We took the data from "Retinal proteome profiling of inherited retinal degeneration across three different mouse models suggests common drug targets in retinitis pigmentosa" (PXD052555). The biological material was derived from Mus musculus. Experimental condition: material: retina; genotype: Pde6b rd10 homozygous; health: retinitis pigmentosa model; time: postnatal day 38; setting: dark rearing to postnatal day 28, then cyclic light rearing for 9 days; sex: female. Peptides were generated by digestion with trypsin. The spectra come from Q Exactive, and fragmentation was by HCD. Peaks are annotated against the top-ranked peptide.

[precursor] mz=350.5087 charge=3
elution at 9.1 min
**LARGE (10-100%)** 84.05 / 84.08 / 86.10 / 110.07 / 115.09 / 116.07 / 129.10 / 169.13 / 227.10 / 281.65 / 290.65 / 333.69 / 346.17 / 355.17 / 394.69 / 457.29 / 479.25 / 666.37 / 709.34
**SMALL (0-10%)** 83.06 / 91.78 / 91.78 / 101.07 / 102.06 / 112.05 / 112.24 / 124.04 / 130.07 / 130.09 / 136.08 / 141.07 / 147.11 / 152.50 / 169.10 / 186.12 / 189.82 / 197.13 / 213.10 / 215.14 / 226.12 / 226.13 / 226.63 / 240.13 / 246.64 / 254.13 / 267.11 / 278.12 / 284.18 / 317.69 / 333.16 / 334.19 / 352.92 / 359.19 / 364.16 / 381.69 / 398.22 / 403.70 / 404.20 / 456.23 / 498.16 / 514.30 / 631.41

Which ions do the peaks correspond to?
116.07 y1 +P; 479.25 b4; 240.13 b4(2+); 290.65 b5(2+) +T; 709.34 b6 +E; 355.17 b6(2+); 403.70 b7(2+) +P; 226.12 y2-H2O; 227.10 y2-NH3; 281.65 b5-H2O(2+); 346.17 b6-H2O(2+); 394.69 b7-H2O(2+); 84.05 Imm-E-H2O; 101.07 Imm-Q; 102.06 Imm-E; 110.07 Imm-H

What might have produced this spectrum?
RQGHTEPQP
Match confidence: 0.99

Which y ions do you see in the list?
y1.